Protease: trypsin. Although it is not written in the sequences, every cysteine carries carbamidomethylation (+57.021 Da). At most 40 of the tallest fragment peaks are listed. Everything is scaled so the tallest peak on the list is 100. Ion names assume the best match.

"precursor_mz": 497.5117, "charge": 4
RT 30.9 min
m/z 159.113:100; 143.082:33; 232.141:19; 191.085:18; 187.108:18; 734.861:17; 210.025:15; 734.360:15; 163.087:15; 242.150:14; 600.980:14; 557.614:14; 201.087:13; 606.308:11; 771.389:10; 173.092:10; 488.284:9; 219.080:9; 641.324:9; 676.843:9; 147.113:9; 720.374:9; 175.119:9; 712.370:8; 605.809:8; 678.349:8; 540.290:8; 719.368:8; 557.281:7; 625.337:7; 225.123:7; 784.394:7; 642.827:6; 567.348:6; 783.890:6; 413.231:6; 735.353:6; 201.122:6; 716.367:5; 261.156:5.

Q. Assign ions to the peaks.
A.
* 147.113 = y1 +K
* 261.156 = y2 +N
* 488.284 = y4 +VQ
* 625.337 = y5 +H
* 712.370 = y6 +S
* 413.231 = y7++ +L
* 642.827 = y11++
* 716.367 = y12++ +F
* 600.980 = y15+++ +LQQ
* 187.108 = b2 +SV
* 771.389 = y13-H2O++
* 159.113 = a2

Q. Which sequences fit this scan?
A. SVLQQFKESDLSHVQNK (confident)